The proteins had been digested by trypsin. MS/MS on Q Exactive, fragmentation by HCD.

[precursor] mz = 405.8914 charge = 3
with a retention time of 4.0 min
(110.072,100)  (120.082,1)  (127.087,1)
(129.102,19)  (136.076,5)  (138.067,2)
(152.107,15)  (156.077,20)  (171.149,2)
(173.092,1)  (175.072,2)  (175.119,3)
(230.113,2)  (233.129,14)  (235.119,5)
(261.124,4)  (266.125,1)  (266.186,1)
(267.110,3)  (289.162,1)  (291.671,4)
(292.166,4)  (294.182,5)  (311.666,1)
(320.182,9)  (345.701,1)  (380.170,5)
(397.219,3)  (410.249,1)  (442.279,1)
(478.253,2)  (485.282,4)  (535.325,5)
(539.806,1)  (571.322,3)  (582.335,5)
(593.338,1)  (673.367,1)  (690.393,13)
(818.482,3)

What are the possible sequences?
HPYKPK[Crotonyl]LQH
Posterior probability: 0.90

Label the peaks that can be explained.
156.08: y1 +H
397.22: y3 +LQ
593.34: y4 +K[Crotonyl]
690.39: y5 +P
345.70: y5 2+
818.48: y6 +K
539.81: y8 2+ +PY
235.12: b2 +HP
138.07: y1-H2O
266.13: y2-H2O
267.11: y2-NH3
673.37: y5-NH3
380.17: b3-H2O
233.13: PY-CO internal
261.12: PY internal
266.19: PK[Crotonyl]-CO internal
292.17: YK internal
294.18: PK[Crotonyl] internal
535.33: PK[Crotonyl]LQ internal
110.07: imm(H)
136.08: imm(Y)

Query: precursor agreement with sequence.
Against the calculated m/z of 405.8926, the error is -3.0 ppm.